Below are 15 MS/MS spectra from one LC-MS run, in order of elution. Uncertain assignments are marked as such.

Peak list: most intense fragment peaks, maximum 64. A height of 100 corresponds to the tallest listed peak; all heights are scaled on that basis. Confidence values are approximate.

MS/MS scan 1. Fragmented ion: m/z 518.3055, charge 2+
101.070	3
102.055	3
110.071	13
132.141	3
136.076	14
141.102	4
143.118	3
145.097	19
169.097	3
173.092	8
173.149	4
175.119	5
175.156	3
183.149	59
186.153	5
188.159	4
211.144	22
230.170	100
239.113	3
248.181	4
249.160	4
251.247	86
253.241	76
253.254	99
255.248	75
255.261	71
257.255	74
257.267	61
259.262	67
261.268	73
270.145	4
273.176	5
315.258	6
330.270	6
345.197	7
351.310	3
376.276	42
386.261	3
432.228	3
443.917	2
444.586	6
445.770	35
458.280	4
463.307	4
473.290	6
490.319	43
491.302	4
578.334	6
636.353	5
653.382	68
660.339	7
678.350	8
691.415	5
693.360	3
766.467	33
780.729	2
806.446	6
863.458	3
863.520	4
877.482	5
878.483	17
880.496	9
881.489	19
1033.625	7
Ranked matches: {"TAPLYNK[TMT6plex]": 0.98}
Mods: a TMT 6/10/11-plex tag on K7
Source protein: Mannosyl-oligosaccharide glucosidase (MGAL_10B082027, A0A8B6FVC7)
Identified fragments:
230.170  intact tag
653.382  y3
490.319  y2
376.276  y1
766.467  y4
145.097  a2
136.076  immonium Y
173.092  b2
660.339  b6
473.290  y2-NH3
636.353  y3-NH3
270.145  b3
863.520  y5

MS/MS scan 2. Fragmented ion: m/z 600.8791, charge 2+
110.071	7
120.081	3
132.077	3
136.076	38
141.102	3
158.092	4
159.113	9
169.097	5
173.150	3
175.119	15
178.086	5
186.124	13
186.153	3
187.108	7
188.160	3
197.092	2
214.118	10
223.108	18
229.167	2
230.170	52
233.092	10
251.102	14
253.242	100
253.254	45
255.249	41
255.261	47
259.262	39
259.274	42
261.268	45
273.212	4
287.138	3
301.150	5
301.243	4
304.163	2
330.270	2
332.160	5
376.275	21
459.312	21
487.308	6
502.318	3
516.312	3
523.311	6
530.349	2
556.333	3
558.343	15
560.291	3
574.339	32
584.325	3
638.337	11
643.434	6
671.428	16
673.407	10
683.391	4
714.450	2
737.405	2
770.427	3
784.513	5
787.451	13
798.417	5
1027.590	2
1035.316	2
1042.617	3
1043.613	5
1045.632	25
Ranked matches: {"K[TMT6plex]EAILLER": 0.70, "[TMT6plex]-KEAILLER": 0.05}
Positional isomers that this scan does not fully resolve.
Identified fragments for the first candidate:
230.170  intact tag
459.312  a2
671.428  b4
558.343  b3
175.119  y1
643.434  a4
487.308  b2
784.513  b5
158.092  y1-NH3
287.138  y2-NH3
714.450  y6
330.270  a1
530.349  a3
304.163  y2

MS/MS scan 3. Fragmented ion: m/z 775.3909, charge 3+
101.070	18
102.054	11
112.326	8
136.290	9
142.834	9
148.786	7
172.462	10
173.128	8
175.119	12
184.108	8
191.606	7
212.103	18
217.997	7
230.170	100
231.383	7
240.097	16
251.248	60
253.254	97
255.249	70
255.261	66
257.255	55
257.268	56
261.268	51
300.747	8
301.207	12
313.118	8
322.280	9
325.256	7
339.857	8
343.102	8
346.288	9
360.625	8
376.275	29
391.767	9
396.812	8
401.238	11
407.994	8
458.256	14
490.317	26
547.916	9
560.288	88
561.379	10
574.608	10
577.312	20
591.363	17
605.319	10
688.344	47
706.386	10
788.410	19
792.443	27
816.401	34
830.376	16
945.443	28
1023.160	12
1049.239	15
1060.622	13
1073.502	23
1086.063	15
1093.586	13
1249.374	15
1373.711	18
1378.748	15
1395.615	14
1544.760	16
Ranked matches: {"[TMT6plex]-ASGN[Deamidated]QQEQTVQMSNTNK[TMT6plex]": 0.95}
Mods: a TMT 6/10/11-plex tag on the N-terminus, deamidation on N4 and a TMT 6/10/11-plex tag on K17
Source protein: Hemicentin (MGAL_10B047027, A0A8B6FU41)
Identified fragments:
230.170  intact tag
560.288  b4
688.344  b5
816.401  b6
376.275  y1
945.443  b7
792.443  y5
490.317  y2
1073.502  b8
788.410  a6
101.070  immonium Q
591.363  y3
301.207  b1
102.054  immonium E

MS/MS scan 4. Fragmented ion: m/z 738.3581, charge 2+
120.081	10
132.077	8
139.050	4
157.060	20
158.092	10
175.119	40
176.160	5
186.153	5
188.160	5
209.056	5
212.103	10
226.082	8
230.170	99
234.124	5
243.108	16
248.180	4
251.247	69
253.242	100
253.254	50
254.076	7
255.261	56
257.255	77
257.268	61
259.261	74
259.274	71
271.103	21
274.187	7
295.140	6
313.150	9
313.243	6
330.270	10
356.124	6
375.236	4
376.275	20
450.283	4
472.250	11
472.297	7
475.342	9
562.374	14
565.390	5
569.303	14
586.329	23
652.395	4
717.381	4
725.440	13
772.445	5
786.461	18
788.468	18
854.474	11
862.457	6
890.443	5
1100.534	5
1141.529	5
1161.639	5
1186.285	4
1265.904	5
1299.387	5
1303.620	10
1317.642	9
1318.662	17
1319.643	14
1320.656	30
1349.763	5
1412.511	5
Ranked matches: {"NQMTM[Oxidation]EYSVK[TMT6plex]": 0.70, "NQM[Oxidation]TMEYSVK[TMT6plex]": 0.15}
Positional isomers that this scan does not fully resolve.
Source protein: CD109 antigen (MGAL_10B063223, A0A8B6BTN2)
Identified fragments for the first candidate:
230.170  intact tag
376.275  y1
243.108  b2
562.374  y3
725.440  y4
854.474  y5
475.342  y2
226.082  b2-NH3

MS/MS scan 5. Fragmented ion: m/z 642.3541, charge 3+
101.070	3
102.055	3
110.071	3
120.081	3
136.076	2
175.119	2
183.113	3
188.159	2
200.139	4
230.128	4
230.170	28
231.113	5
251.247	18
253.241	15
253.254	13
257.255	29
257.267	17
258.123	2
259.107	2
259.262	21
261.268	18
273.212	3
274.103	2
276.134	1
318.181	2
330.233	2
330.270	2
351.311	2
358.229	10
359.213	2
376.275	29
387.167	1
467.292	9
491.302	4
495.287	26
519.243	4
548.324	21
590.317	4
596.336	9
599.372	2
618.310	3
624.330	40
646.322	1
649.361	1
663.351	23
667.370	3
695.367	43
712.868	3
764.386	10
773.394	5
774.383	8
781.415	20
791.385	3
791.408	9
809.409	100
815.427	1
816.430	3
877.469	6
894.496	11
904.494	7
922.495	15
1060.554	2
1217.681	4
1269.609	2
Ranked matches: {"[TMT6plex]-QHEANIVLQN[Deamidated]GDK[TMT6plex]": 0.99}
Mods: a TMT 6/10/11-plex tag on the N-terminus, deamidation on N10 and a TMT 6/10/11-plex tag on K13
Identified fragments:
809.409  b5
695.367  b4
624.330  b3
376.275  y1
230.170  intact tag
495.287  b2
663.351  y4
548.324  y3
781.415  a5
922.495  b6
894.496  a6
358.229  b1
791.408  y5
467.292  a2
596.336  a3
774.383  y5-NH3
904.494  y6
773.394  y5-H2O
491.302  y2
102.055  immonium E
101.070  immonium Q
667.370  a4
110.071  immonium H
330.233  a1
646.322  y4-NH3

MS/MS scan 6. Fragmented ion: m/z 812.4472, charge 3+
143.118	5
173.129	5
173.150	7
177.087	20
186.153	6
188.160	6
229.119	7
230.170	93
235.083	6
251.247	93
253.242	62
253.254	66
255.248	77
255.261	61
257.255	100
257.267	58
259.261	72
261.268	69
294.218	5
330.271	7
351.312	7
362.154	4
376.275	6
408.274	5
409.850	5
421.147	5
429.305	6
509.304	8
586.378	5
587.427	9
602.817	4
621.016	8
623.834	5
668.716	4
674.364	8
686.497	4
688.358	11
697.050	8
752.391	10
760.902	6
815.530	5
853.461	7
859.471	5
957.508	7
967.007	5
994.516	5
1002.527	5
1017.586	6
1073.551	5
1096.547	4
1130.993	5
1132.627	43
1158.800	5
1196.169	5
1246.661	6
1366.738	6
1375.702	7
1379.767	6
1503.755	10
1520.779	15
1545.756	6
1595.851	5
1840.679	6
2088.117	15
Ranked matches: {"[TMT6plex]-K[TMT6plex]VESN[Deamidated]DNEQK[TMT6plex]VEAVSA": 0.60}
Identified fragments:
230.170  intact tag
1132.627  b6
177.087  y2
688.358  b8 2+
1503.755  b9
752.391  b9 2+
587.427  b1
509.304  b5 2+
1375.702  b8
1017.586  b5
1246.661  b7
294.218  b1 2+
623.834  b7 2+
408.274  b3 2+
815.530  b3
686.497  b2

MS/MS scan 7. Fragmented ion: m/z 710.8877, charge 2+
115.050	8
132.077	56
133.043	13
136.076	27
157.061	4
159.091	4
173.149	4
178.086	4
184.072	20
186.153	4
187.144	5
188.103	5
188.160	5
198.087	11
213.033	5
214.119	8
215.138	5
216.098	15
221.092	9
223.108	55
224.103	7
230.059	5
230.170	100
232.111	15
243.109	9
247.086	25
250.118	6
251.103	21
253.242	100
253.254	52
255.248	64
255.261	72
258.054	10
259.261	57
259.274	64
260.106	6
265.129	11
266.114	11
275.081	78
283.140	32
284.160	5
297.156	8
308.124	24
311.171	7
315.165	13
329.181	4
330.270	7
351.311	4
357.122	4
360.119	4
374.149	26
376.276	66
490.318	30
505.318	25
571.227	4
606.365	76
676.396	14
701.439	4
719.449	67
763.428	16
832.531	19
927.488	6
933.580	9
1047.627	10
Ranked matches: {"NC[Carbamidomethyl]VNTIITEK[TMT6plex]": 0.99}
Mods: carbamidomethylation on C2 and a TMT 6/10/11-plex tag on K10
Source protein: Succinyl-CoA:3-ketoacid-coenzyme A transferase (MGAL_10B079611, A0A8B6FUS2)
Identified fragments:
230.170  intact tag
275.081  b2
606.365  y3
719.449  y4
376.276  y1
374.149  b3
505.318  y2
247.086  a2
832.531  y5
315.165  internal-VNT
133.043  immonium C(cam)
1047.627  y7
258.054  b2-NH3
933.580  y6
297.156  internal-VNT-H2O
311.171  internal-NTI-H2O
357.122  b3-NH3
571.227  b5-H2O
701.439  y4-H2O
329.181  internal-NTI

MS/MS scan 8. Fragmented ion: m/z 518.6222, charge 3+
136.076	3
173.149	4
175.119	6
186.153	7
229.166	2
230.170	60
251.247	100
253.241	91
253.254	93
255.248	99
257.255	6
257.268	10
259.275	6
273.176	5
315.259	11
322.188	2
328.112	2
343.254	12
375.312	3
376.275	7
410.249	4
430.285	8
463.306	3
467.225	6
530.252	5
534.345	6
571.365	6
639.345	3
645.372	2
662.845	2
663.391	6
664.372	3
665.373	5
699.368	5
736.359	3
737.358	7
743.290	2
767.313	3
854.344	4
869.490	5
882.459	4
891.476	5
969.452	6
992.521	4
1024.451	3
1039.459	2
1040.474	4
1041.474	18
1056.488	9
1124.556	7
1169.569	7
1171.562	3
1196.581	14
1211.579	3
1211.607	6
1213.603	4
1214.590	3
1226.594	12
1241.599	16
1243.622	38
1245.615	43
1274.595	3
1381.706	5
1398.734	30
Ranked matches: {"[TMT6plex]-LSPINDEASK[TMT6plex] plus a sodium ion in place of a proton (+21.982 Da), site not determined": 0.40}
Identified fragments:
230.170  intact tag
343.254  b1
315.259  a1
430.285  b2
376.275  y1
1211.607  y9
663.391  y4
534.345  y3
891.476  b6
463.306  y2
645.372  y4-H2O

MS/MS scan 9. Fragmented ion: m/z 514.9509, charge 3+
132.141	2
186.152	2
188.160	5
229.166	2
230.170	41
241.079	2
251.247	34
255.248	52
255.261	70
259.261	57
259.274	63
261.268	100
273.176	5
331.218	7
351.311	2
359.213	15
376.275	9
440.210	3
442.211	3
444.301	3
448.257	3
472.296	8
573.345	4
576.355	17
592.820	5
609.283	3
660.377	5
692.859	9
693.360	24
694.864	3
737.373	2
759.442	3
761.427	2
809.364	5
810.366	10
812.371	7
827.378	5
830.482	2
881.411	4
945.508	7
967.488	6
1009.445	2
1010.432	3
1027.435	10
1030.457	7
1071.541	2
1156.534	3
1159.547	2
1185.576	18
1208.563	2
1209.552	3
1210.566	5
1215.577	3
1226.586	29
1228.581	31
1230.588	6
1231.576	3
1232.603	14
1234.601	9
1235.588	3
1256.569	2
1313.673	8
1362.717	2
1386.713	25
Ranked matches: {"[TMT6plex]-ELTSVADAEK[TMT6plex] + a sodium ion in place of a proton (+21.982 Da) (site open)": 0.40}
Identified fragments:
230.170  intact tag
576.355  y3
359.213  b1
376.275  y1
472.296  b2
331.218  a1
967.488  b7
660.377  b4
592.820  y9 2+
573.345  b3
759.442  b5
444.301  a2
1071.541  y8
830.482  b6

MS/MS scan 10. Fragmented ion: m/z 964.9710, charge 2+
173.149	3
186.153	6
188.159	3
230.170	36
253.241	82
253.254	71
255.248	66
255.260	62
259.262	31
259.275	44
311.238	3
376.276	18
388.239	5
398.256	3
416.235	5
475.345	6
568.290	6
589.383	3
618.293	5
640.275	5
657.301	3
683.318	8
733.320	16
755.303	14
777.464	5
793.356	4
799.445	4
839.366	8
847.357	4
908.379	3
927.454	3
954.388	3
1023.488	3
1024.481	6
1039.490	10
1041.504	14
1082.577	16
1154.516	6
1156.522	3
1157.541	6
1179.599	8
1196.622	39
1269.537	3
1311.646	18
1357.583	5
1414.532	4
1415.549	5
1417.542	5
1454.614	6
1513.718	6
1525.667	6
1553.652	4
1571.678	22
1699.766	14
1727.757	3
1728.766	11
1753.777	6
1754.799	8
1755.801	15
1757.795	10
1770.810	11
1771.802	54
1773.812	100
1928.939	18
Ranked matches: unidentified

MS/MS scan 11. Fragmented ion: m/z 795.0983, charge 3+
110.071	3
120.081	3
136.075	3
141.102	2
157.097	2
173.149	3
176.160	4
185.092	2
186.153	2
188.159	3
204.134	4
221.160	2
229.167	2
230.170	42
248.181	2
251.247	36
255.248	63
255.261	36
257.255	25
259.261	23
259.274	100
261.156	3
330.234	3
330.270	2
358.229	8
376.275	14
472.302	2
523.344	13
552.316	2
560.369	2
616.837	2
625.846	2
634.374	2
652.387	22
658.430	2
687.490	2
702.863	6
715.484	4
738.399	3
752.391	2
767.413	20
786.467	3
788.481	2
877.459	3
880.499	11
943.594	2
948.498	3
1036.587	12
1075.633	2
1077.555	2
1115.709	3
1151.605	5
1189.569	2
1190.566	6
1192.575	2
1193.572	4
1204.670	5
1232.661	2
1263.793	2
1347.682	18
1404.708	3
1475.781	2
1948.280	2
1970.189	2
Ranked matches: {"[TMT6plex]-QK[TMT6plex]VEC[Carbamidomethyl]EN[Deamidated]GVLN[Deamidated]EFK[TMT6plex]": 0.99}
Mods: a TMT 6/10/11-plex tag on the N-terminus, a TMT 6/10/11-plex tag on K2, carbamidomethylation on C5, deamidation on N7, deamidation on N11 and a TMT 6/10/11-plex tag on K14
Source protein: Uncharacterized protein (MGAL_10B069471, A0A8B6C1E0)
Identified fragments:
230.170  intact tag
652.387  y3
767.413  y4
1347.682  b7
376.275  y1
523.344  y2
1036.587  y7
880.499  y5
358.229  b1
702.863  b8 2+
1204.670  a6
1151.605  y8
715.484  b2
1404.708  b8
120.081  immonium F
330.234  a1
552.316  b5 2+
687.490  a2
472.302  b4 2+
752.391  b9 2+
1232.661  b6
943.594  b4
634.374  y3-H2O
616.837  b6 2+

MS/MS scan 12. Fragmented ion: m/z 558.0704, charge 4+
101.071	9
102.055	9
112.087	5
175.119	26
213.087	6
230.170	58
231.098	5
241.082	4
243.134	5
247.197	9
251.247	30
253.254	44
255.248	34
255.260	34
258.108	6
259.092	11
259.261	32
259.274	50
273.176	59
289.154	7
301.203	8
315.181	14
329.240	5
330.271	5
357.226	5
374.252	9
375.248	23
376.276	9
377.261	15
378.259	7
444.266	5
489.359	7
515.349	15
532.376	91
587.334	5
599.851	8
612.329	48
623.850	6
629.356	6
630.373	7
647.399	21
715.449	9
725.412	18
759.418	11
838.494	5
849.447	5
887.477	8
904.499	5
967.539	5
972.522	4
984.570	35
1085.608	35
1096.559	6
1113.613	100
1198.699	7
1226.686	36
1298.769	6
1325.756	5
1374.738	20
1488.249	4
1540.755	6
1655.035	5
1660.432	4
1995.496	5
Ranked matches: {"[TMT6plex]-QRDLIEELVQEN[Deamidated]K[TMT6plex]R": 0.99}
Mods: a TMT 6/10/11-plex tag on the N-terminus, deamidation on N12 and a TMT 6/10/11-plex tag on K13
Source protein: Vitellogenin (MGAL_10B083961, A0A8B6F3S5)
Identified fragments:
1113.613  b7
532.376  y2
230.170  intact tag
612.329  b3-NH3
1226.686  b8
1085.608  a7
984.570  b6
175.119  y1
647.399  y3
1374.738  y9
725.412  b4-NH3
515.349  y2-NH3
315.181  b3 2+
259.092  internal-EE
759.418  y4-NH3
102.055  immonium E
101.071  immonium Q
887.477  y5-NH3
1198.699  a8
630.373  y3-NH3
629.356  b3
258.108  internal-QE
849.447  b12 2+
1325.756  b9
112.087  immonium R-NH3
838.494  b5-NH3
967.539  b6-NH3
243.134  internal-IE
231.098  internal-EE-CO
904.499  y5
241.082  internal-EE-H2O

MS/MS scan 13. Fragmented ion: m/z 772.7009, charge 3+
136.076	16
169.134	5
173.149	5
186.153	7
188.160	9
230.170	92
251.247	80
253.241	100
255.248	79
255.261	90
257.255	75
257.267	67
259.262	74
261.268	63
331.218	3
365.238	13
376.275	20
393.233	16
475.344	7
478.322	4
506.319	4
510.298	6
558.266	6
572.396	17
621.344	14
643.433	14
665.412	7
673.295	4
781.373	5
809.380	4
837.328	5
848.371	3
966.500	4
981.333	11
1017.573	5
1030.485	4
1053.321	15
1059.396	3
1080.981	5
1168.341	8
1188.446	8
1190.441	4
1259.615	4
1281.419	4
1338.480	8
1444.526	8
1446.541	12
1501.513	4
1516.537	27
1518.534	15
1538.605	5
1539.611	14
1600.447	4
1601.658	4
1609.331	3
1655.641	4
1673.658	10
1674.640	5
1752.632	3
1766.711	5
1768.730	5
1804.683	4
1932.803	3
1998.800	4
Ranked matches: {"[TMT6plex]-YIDC[Carbamidomethyl]NYYEGEDAPVK[TMT6plex] with a sodium ion in place of a proton (+21.982 Da); the site is not settled": 0.40}
Identified fragments:
230.170  intact tag
376.275  y1
572.396  y3
393.233  b1
136.076  immonium Y
643.433  y4
621.344  b3
365.238  a1
1673.658  b11
475.344  y2
781.373  b4
966.500  y7
478.322  a2
506.319  b2
1655.641  b11-H2O
848.371  y12 2+

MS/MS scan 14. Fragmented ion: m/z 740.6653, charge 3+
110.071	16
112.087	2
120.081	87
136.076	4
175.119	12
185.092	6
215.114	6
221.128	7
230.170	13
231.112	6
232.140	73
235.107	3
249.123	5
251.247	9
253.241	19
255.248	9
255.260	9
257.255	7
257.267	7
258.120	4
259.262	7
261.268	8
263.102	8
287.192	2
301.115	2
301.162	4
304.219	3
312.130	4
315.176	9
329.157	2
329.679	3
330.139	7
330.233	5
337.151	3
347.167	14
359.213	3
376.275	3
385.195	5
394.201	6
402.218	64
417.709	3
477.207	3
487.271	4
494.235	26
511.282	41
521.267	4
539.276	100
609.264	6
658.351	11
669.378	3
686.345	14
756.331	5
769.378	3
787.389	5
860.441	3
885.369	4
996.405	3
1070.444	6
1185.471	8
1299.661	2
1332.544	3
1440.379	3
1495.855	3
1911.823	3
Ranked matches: {"[TMT6plex]-GDHFTTFDGQEFDFN[Deamidated]GR": 0.99}
Mods: a TMT 6/10/11-plex tag on the N-terminus and deamidation on N15
Source protein: VWFD domain-containing protein (MGAL_10B091504, A0A8B6F8K3)
Identified fragments:
539.276  b3
120.081  immonium F
232.140  y2
402.218  b2
511.282  a3
494.235  y4
110.071  immonium H
347.167  y3
686.345  b4
230.170  intact tag
175.119  y1
658.351  a4
1185.471  y10
263.102  internal-FD
330.139  y3-NH3
221.128  internal-FT-CO
215.114  y2-NH3
609.264  y5
1070.444  y9
394.201  b5 2+
231.112  internal-FT-H2O
249.123  internal-FT
787.389  b5
756.331  y6
385.195  b5-H2O 2+
521.267  b3-H2O
885.369  y7
235.107  internal-FD-CO
477.207  y4-NH3
769.378  b5-H2O
996.405  y8-NH3
1332.544  y11
112.087  immonium R-NH3
287.192  b1
329.157  y3-H2O
301.115  internal-DGQ

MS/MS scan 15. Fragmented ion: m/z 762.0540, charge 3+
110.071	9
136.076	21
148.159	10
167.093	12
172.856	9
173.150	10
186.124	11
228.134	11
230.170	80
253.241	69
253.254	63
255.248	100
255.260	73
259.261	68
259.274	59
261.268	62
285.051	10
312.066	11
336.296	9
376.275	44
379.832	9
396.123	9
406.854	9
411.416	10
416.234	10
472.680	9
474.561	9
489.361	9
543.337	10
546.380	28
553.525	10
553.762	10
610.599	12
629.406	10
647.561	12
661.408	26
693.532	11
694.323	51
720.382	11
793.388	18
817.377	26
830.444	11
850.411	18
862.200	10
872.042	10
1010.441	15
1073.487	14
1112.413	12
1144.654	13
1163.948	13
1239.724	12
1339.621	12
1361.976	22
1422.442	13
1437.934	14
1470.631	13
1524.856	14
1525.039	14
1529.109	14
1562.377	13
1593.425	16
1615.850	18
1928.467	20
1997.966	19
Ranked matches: {"[TMT6plex]-ADYDVGC[Carbamidomethyl]TNDGLLN[Deamidated]GIK[TMT6plex]": 0.90}
Mods: a TMT 6/10/11-plex tag on the N-terminus, carbamidomethylation on C7, deamidation on N14 and a TMT 6/10/11-plex tag on K17
Identified fragments:
230.170  intact tag
694.323  b4
376.275  y1
546.380  y3
661.408  y4
136.076  immonium Y
793.388  b5
850.411  b6
1010.441  b7
416.234  b2
489.361  y2

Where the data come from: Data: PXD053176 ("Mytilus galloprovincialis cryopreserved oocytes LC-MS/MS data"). Source organism: Mytilus galloprovincialis. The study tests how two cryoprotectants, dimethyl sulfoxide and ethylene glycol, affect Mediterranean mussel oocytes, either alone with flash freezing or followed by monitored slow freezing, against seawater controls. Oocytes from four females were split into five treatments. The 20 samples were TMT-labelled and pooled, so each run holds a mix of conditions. Recorded for this sample: material: oocytes; multiplexed conditions: seawater control, DMSO 1.5 M, ethylene glycol 1.5 M, each cryoprotectant with flash freezing or monitored slow freezing; fraction: 3. The protease used was trypsin. Mass spectrometer: LTQ Orbitrap Elite.